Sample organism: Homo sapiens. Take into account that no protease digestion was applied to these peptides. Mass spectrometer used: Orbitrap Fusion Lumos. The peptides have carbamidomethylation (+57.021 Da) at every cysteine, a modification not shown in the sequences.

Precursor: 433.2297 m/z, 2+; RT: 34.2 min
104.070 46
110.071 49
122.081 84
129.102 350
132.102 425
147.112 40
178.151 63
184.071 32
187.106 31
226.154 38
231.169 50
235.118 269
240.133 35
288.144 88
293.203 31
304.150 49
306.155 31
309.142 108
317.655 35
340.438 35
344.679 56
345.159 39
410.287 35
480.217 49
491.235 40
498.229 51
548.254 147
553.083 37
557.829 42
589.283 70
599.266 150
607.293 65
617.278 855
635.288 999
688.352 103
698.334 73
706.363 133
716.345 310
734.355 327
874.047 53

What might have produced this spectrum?
HPAAGGGSVL
Assignment confidence: confident
Other possibilities: none in contention

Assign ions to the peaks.
110.071 imm(H)
132.102 y_1
187.106 SV internal
231.169 y_2
235.118 b_2
240.133 PAA internal
288.144 b_3-H2O
306.155 b_3
309.142 b_8-H2O++
491.235 b_6
548.254 b_7
607.293 a_8
617.278 b_8-H2O
635.288 b_8
706.363 a_9
716.345 b_9-H2O
734.355 b_9